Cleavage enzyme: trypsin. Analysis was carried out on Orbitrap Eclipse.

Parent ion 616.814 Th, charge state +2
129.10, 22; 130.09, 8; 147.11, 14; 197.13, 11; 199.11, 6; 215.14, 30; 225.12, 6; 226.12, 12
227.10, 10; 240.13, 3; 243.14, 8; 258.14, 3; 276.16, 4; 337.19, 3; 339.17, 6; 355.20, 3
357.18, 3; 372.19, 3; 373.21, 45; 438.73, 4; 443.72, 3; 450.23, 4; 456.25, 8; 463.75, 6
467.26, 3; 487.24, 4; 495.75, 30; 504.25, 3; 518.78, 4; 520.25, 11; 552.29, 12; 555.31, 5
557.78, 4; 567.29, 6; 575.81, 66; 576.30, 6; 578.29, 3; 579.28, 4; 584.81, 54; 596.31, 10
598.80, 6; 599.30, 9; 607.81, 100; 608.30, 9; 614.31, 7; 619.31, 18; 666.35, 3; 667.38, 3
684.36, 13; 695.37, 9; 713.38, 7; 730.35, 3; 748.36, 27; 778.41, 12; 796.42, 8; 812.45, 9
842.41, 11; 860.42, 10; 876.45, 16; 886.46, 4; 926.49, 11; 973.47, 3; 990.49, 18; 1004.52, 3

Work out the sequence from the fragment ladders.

Neutral precursor mass: 1231.613 Da, from m/z 616.814 at charge 2+.

y ladder (C-terminus first), start = water + proton (19.018):
y1 147.11: +128.09 = K
y2 276.16: +129.05 = E
y3 373.21: +97.05 = P
y4 520.25: +147.04 = M(+15.99)
y5 619.31: +99.06 = V
y6 748.36: +129.05 = E
y7 876.45: +128.09 = K
y8 990.49: +114.04 = N
Gap between the last y ion and the whole peptide (MH+): 242.13 = perhaps E + L/I, or K + N (order unknown)

b fragments, read from the N-terminus, starting with one proton (1.007):
b 357.18: +356.17 = an unread stretch
b 614.31: +257.13 = perhaps A + W, or E + K, or R + T (order unknown)
b 713.38: +99.07 = V
b 860.42: +147.04 = M(+15.99)
Last b ion to whole peptide (MH+, less water): 354.19 = an unread stretch

Result: {242.13}NKEVM[Oxidation]PEK, incomplete where a mass is shown.

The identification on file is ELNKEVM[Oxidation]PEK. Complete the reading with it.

242.13: EL, 242.127 by calculation
Total: 1231.612 Da calculated, 1231.613 Da from the precursor.

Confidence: near certain
Annotated peaks: 607.81 [precursor-H2O++]; 584.81 [precursor-CH4SO++]; 373.21 [y3]; 495.75 [y8++]; 215.14 [a2]; 748.36 [y6]; 129.10 [y1-H2O]; 990.49 [y8]; 619.31 [y5]; 876.45 [y7]; 147.11 [y1]; 684.36 [y6-CH4SO]; 552.29 [y9++]; 520.25 [y4]; 842.41 [b7-H2O]; 926.49 [y8-CH4SO]; 596.31 [b5-H2O]; 860.42 [b7]; 227.10 [internal PE]; 608.30 [precursor-NH3++]; 695.37 [b6-H2O]; 812.45 [y7-CH4SO]; 130.09 [y1-NH3]; 456.25 [y4-CH4SO]; 796.42 [b7-CH4SO]; 713.38 [b6]; 614.31 [b5]; 339.17 [b3-H2O]; 463.75 [y8-CH4SO++]; 199.11 [internal PE-CO]; 225.12 [b2-H2O]; 555.31 [y5-CH4SO]; 276.16 [y2]; 438.73 [y7++]; 487.24 [y8-NH3++]; 258.14 [y2-H2O]; 730.35 [y6-H2O]; 357.18 [b3]; 372.19 [internal NKE]; 355.20 [y3-H2O]; 467.26 [b4-H2O]; 973.47 [y8-NH3]; 504.25 [internal KEVM[Oxidation]]